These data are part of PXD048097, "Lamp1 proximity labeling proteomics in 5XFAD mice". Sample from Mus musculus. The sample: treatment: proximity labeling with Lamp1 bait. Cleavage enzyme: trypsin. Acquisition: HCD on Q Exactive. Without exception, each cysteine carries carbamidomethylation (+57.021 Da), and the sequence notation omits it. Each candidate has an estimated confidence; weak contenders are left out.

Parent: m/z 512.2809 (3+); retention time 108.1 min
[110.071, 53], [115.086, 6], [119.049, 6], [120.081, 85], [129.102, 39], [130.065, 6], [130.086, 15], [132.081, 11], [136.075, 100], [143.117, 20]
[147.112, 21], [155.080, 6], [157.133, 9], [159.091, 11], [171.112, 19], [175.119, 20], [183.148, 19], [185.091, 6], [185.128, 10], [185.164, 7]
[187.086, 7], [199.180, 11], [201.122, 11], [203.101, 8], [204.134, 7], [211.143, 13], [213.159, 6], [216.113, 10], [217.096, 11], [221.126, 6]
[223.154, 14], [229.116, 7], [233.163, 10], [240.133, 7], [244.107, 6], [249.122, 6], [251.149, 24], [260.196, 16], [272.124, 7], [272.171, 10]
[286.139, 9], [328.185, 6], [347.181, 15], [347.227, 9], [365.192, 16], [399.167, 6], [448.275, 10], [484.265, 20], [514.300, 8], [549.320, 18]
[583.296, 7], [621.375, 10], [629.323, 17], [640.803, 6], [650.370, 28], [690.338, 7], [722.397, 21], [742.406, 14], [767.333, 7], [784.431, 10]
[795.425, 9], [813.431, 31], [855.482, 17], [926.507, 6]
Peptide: HINFPLYTTTSIK 99%
Elemental formula: C72H111N17O20
Calculated mass: 1533.8191 Da
Mass error: +1.1 ppm
Explained intensity: 60%
Backbone bonds with an ion: 10 of 12
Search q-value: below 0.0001
Order not shown by the fragments: H1-I2, F4-P5
Interpreted peaks:
[110.071, 53] Imm-H, [115.086, 6] none, [119.049, 6] none, [120.081, 85] Imm-F, [129.102, 39] y(1)-H2O, [130.065, 6] none, [130.086, 15] y(1)-NH3, [132.081, 11] none, [136.075, 100] Imm-Y, [143.117, 20] none
[147.112, 21] y(1), [155.080, 6] none, [157.133, 9] none, [159.091, 11] none, [171.112, 19] none, [175.119, 20] none, [183.148, 19] internal-PL-CO, [185.091, 6] internal-TT-H2O, [185.128, 10] none, [185.164, 7] none
[187.086, 7] none, [199.180, 11] none, [201.122, 11] internal-SI, [203.101, 8] internal-TT, [204.134, 7] none, [211.143, 13] internal-PL, [213.159, 6] none, [216.113, 10] none, [217.096, 11] none, [221.126, 6] none
[223.154, 14] a(2), [229.116, 7] none, [233.163, 10] none, [240.133, 7] none, [244.107, 6] none, [249.122, 6] none, [251.149, 24] b(2), [260.196, 16] y(2), [272.124, 7] none, [272.171, 10] none
[286.139, 9] none, [328.185, 6] none, [347.181, 15] b(3)-H2O, [347.227, 9] y(3), [365.192, 16] b(3), [399.167, 6] none, [448.275, 10] y(4), [484.265, 20] none, [514.300, 8] none, [549.320, 18] y(5)
[583.296, 7] none, [621.375, 10] none, [629.323, 17] none, [640.803, 6] none, [650.370, 28] y(6), [690.338, 7] none, [722.397, 21] b(6), [742.406, 14] none, [767.333, 7] none, [784.431, 10] none
[795.425, 9] y(7)-H2O, [813.431, 31] y(7), [855.482, 17] none, [926.507, 6] y(8)